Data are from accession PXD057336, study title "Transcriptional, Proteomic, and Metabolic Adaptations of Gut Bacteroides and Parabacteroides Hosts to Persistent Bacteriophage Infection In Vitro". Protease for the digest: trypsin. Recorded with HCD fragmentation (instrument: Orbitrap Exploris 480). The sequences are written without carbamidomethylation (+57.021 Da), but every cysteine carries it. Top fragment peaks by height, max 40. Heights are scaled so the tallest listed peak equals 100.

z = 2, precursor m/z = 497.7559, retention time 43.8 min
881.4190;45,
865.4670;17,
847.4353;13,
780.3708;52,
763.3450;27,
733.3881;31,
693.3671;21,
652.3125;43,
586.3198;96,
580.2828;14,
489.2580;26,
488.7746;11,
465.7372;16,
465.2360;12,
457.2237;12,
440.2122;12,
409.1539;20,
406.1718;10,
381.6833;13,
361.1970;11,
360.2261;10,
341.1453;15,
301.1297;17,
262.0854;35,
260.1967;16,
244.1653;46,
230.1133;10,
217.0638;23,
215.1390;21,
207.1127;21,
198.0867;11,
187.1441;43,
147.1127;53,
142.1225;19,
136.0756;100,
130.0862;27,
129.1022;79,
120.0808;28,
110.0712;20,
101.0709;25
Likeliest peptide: LTQYNMPK
Confidence: 0.99
Formula: C44H71N11O13S
Error: +1.9 ppm
Explained intensity: 52%
Backbone bonds with an ion: 5 of 7
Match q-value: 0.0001
Neutral mass: 993.497 Da
Marked peaks: 147.1127 is y(1) | 244.1653 is y(2) | 652.3125 is y(5) | 780.3708 is y(6) | 881.4190 is y(7) | 215.1390 is b(2) | 129.1022 is y(1)-H2O | 130.0862 is y(1)-NH3 | 763.3450 is y(6)-NH3 | 187.1441 is a(2) | 230.1133 is TQ internal | 406.1718 is QYN internal | 101.0709 is imm. Q | 136.0756 is imm. Y
Probable second peptide in the scan: M(+15.99)NFPENVK, 2+, precursor 497.74. Ions: 262.0854 is b(2) | 360.2261 is y(3) | 409.1539 is b(3) | 586.3198 is y(5) | 733.3881 is y(6) | 847.4353 is y(7)